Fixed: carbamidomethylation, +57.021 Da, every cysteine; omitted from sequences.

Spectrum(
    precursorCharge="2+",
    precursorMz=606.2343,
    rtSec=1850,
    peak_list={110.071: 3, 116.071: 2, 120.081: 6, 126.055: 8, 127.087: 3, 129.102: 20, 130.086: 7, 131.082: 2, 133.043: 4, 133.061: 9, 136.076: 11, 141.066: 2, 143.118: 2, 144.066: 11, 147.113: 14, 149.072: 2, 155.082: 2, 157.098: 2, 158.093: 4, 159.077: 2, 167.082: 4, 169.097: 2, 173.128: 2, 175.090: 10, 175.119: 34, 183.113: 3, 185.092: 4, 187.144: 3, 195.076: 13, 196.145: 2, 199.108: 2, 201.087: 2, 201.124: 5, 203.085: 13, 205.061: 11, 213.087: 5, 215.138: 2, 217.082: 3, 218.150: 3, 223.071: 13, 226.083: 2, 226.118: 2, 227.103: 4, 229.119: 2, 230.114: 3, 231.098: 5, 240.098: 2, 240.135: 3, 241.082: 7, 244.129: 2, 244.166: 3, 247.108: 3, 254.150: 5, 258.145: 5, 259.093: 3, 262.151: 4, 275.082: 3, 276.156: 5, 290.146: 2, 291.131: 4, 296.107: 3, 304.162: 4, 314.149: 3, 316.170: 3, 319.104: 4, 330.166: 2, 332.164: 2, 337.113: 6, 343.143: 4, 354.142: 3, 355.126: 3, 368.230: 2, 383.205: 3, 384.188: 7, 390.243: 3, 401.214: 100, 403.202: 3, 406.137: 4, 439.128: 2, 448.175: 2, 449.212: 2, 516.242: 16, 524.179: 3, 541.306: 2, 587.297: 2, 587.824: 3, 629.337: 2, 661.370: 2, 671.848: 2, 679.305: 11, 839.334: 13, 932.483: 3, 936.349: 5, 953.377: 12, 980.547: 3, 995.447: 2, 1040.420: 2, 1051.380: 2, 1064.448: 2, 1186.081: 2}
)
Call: [+42.0106]-ESNCYDPER
Certainty: firm, 99%
Runners-up: nothing close
PTMs: acetylation on the N-terminus; Mass error: -1.7 ppm; Neutral mass: 1210.454 Da
Fragment assignments:
133.043: imm C(cam)
136.076: imm Y
144.066: a1
158.093: y1-NH3
175.119: y1
185.092: int(DP-CO)
199.108: int(PE-CO)
213.087: int(DP)
227.103: int(PE)
231.098: a2
241.082: b2-H2O
259.093: b2
275.082: int(NC)
304.162: y2
355.126: b3-H2O
383.205: y3-H2O
384.188: y3-NH3
401.214: y3
439.128: int(CYD)
516.242: y4
679.305: y5
839.334: y6
936.349: y7-NH3
953.377: y7
1040.420: y8

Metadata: Biological source: Homo sapiens. Experimental condition: clinical group: histologically normal; time: adult; material: frontal cortex; extract: SDS-PAGE gel protein fractionation; method: gel fractionation, LTQ Orbitrap Elite; fraction: 04. Cleavage enzyme: trypsin. The experiment used HCD for fragmentation.